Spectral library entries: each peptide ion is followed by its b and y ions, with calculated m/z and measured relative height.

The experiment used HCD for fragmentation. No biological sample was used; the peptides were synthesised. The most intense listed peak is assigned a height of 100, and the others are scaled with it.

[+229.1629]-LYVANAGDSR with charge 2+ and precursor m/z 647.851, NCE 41
175.12 48 y1
262.15 100 y2
343.25 45 b1
377.18 2 y3
434.20 3 y4
505.24 5 y5
506.32 40 b2
605.39 30 b3
619.28 4 y6
676.42 23 b4
690.32 11 y7
789.38 9 y8
790.47 17 b5
861.50 3 b6
918.52 3 b7
952.45 17 y9
1033.55 7 b8

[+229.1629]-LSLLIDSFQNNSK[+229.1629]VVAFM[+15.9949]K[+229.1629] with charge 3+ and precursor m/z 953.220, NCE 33
343.25 62 b1
376.28 42 y1
430.29 62 b2
523.31 8 y2
543.37 77 b3
648.91 3 y7++
656.45 97 b4
670.38 9 y3
692.43 6 y8++
741.42 18 y4
749.45 5 y9++
769.54 46 b5
806.47 5 y10++
840.49 13 y5
870.50 4 y11++
884.57 100 b6
939.55 9 y6
944.03 5 y12++
960.05 52 b13++
971.60 26 b7
987.55 13 y13++
1009.59 51 b14++
1059.12 39 b15++
1094.64 34 b16++
1101.60 11 y15++
1118.67 12 b8
1158.15 5 y16++
1168.17 13 b17++
1214.69 3 y17++
1241.69 3 b18++
1246.72 12 b9
1258.20 8 y18++
1360.77 10 b10
1474.81 9 b11
1561.84 7 b12
1611.93 2 y10

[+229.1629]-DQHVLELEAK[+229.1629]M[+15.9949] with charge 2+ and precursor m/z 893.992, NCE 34
166.05 5 y1
345.20 91 b1
473.26 65 b2
476.26 7 b6++
523.31 6 y2
594.35 7 y3
610.31 100 b3
709.38 74 b4
811.47 26 b10++
822.47 35 b5
836.47 5 y5
951.51 49 b6
965.52 5 y6
1064.59 21 b7
1078.60 6 y7
1177.67 4 y8
1193.64 24 b8
1264.67 12 b9